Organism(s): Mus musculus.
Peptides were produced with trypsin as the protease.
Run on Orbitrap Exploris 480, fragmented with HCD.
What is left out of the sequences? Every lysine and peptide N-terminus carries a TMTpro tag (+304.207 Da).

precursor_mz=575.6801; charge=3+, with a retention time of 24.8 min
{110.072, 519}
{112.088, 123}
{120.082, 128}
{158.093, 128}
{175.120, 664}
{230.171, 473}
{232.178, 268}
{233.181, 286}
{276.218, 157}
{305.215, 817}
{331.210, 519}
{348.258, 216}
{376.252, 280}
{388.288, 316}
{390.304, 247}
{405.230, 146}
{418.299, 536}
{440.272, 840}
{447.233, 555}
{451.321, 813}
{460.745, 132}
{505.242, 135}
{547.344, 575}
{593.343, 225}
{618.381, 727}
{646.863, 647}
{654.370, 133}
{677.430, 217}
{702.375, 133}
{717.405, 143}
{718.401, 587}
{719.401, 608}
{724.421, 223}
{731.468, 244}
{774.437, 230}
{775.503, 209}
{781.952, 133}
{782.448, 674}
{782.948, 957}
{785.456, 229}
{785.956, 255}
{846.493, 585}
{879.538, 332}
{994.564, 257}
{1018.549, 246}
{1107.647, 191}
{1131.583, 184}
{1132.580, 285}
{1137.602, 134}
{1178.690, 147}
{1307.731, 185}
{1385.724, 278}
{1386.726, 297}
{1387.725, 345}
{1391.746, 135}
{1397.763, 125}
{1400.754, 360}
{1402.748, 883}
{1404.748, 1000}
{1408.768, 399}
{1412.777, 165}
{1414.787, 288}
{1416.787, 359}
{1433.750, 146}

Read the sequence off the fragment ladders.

The neutral mass calculated from the precursor m/z 575.6801 and charge 3+ is 1724.018 Da.

The y series is read from the C-terminus and starts from water plus a proton (19.018):
y1 451.321: +432.303 = K(+304.21)
y 879.538: +428.217 = an unresolved gap
y 994.564: +115.026 = D
y 1107.647: +113.083 = L/I
y 1178.690: +71.043 = A
y 1307.731: +129.041 = E
Remaining mass between the last y ion and MH+: 417.29 = L/I with the terminal +304.21

b series from the N-terminal end, starting value H+ (1.007):
b1 418.299: +417.292 = L/I with the terminal +304.21
b2 547.344: +129.045 = E
b3 618.381: +71.037 = A
b4 731.468: +113.087 = L/I
b5 846.493: +115.025 = D

That gives LEALD{428.217}K; these steps do not settle the rest. L is written for L/I.

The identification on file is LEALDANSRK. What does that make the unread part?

428.217: ANSR, 428.213 by calculation
The whole peptide comes to 1724.008 Da, against 1724.018 measured.

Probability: 0.99
Assignments: 440.27 -> y5++, 305.22 -> whole tag, 451.32 -> y1, 618.38 -> b3, 846.49 -> b5, 547.34 -> b2, 418.30 -> b1, 879.54 -> y5, 994.56 -> y6, 390.30 -> a1, 731.47 -> b4, 677.43 -> y3-NH3, 1107.65 -> y7, 1307.73 -> y9, 1178.69 -> y8, 654.37 -> y9++, 112.09 -> R-NH3 immonium